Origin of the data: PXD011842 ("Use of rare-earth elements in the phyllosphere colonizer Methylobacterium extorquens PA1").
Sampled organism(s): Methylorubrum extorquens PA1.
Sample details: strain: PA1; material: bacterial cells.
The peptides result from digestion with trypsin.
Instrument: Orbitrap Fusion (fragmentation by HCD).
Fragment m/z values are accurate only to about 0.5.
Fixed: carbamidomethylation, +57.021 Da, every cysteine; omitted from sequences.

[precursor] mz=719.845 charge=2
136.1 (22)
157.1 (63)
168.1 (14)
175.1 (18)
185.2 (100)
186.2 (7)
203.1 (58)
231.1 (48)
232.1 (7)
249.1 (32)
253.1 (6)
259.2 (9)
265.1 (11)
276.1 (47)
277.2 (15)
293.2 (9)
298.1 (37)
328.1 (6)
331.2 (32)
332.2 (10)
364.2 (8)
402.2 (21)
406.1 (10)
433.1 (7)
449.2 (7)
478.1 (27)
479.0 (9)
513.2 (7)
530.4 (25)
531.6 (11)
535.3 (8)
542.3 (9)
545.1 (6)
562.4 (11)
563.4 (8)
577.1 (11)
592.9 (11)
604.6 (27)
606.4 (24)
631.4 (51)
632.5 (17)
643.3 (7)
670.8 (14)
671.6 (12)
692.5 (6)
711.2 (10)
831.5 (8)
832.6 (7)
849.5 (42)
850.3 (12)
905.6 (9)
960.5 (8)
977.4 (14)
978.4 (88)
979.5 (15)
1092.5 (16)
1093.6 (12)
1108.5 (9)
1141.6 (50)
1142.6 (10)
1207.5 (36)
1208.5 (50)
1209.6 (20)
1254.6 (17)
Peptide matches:
- AILYEENQSDTR [99%]
Modifications: none
Matched intensity: 46%
Bonds covered: 8 of 11
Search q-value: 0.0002
Residues whose order the peaks leave open: A1-I2, E6-N7, S9-D10
Fragment assignments: 136.1 immonium Y, 157.1 a_2+ or y_1-H2O+, 175.1 y_1+, 185.2 b_2+, 259.2 y_2-NH3+, 276.1 y_2+, 298.1 b_3+, 478.1 y_4+, 479.0 y_4+ M+1, 562.4 a_5+ or y_9-H2O++, 606.4 y_5+, 831.5 y_7-H2O+, 849.5 y_7+, 850.3 y_7+ M+1, 960.5 y_8-H2O+, 978.4 y_8+, 979.5 y_8+ M+1, 1141.6 y_9+, 1142.6 y_9+ M+1, 1254.6 y_10+